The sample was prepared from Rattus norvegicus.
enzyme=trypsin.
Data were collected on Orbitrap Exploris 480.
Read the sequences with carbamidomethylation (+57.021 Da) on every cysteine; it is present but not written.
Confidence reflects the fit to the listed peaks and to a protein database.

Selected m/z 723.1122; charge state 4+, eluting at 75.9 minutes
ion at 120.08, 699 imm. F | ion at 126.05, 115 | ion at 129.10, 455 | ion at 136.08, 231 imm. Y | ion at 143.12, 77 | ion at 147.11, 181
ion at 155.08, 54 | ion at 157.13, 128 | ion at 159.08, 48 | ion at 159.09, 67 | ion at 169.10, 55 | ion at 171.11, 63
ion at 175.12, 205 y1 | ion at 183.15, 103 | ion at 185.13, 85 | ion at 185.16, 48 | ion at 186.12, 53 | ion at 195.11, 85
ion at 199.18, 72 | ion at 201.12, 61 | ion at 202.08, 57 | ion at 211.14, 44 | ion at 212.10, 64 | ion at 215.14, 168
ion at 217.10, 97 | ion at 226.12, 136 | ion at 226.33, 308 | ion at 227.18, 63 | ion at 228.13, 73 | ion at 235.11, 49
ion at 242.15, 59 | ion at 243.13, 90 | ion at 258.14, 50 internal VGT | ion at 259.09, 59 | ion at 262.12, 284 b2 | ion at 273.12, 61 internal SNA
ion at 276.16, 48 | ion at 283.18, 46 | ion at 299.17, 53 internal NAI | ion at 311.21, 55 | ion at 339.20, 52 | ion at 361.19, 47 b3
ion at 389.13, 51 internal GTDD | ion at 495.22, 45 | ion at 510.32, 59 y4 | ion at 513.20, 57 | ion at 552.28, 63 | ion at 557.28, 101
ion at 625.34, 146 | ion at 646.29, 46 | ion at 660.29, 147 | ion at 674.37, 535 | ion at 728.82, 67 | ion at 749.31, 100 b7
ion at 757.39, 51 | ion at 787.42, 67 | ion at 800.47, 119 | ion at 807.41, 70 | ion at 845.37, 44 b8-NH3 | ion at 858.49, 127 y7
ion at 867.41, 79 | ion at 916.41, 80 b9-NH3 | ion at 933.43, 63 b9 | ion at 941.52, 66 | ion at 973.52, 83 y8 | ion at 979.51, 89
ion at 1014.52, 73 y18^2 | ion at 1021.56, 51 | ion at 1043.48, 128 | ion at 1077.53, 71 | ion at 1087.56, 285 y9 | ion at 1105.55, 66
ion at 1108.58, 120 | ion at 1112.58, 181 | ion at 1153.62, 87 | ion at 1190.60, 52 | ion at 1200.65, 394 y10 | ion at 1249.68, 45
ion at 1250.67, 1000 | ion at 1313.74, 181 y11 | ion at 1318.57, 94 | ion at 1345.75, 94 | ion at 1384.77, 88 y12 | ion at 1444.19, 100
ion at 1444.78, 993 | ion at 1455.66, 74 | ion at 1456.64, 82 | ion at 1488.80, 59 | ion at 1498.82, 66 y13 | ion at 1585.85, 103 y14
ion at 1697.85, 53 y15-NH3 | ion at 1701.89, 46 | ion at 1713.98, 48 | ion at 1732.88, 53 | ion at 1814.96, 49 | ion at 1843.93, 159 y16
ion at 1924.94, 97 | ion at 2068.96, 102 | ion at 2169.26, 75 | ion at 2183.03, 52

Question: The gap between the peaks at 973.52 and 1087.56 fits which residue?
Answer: Spacing 114.04 -> asparagine (N), residue mass 114.04.

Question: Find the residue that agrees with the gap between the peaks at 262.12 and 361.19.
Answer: The spacing of 99.07 matches valine (V), whose residue mass is 99.07.

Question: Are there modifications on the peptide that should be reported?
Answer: No, none.

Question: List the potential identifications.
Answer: FNVGTDDIAIEESNAIINDGKYHVVR 0.99

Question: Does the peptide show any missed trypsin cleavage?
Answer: 1 found, after K21.